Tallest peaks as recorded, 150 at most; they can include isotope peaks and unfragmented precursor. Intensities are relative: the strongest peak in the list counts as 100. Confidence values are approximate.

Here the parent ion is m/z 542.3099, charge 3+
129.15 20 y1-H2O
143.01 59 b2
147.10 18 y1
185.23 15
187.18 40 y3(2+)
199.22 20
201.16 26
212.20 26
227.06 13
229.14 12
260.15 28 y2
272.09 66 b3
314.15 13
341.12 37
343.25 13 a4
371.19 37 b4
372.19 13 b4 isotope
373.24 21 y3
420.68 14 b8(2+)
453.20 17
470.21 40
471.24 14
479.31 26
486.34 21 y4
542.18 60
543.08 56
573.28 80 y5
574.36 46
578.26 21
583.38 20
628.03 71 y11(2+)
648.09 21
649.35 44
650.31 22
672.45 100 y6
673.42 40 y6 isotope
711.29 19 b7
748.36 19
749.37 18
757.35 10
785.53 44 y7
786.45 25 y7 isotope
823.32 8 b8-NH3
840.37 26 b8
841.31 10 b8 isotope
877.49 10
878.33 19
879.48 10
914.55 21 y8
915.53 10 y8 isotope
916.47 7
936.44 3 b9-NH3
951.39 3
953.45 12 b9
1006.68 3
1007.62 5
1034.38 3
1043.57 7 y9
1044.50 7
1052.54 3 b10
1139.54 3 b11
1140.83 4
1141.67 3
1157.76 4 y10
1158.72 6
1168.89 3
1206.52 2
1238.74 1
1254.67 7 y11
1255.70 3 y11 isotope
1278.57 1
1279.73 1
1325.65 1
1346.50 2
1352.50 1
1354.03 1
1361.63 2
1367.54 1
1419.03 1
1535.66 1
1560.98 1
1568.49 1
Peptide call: AAEVPNEELVSLLLK
Estimated confidence: confident
Mods: none; Chemical formula: C73H125N17O24; Monoisotopic mass: 1623.9083 Da; Backbone bonds with an ion: 13 of 14; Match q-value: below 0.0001; Protein match: Intermembrane lipid transfer protein VPS13C (Vps13c, Q8BX70); Protein positions: 899-913; Organism: Mus musculus; Observed mass: 1623.908 Da

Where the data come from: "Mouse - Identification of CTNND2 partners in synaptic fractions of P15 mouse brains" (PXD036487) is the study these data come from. Organism of origin: Mus musculus. The peptides come from proteins digested with trypsin. Acquisition details: instrument Orbitrap Fusion, fragmentation HCD. Fragment tolerance: 0.5 m/z.